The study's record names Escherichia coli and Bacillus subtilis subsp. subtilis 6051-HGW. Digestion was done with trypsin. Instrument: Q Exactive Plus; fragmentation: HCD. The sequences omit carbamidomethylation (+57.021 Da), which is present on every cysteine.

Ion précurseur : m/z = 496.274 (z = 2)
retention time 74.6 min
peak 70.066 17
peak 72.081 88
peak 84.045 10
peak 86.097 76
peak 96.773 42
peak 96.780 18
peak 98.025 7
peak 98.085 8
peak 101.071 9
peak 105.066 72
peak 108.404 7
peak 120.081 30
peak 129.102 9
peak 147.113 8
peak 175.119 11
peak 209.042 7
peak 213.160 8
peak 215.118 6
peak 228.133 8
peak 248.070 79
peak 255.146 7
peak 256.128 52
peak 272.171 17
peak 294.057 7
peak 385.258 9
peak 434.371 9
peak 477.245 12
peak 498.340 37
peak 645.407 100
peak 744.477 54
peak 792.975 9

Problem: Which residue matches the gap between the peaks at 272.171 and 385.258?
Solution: A residue mass of 113.084, that of leucine or isoleucine (L/I), matches the observed gap of 113.087.

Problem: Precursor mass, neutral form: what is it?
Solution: Evaluating 2 × (m/z − 1.00728) gives 990.533 Da.

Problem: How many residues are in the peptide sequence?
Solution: It contains 8 residues.

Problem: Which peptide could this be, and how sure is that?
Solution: SCVFIIPR
Confidence in the match: 99%

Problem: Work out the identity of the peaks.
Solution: 645.407 y5 | 72.081 immonium V | 248.070 b2 | 86.097 immonium L/I | 744.477 y6 | 498.340 y4 | 120.081 immonium F | 272.171 y2 | 70.066 immonium P | 175.119 y1 | 385.258 y3 | 255.146 y2-NH3

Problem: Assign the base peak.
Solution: Peak m/z 645.407 -> y5: the last 5 residues (FIIPR), charge 1+.

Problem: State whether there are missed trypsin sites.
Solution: It has none.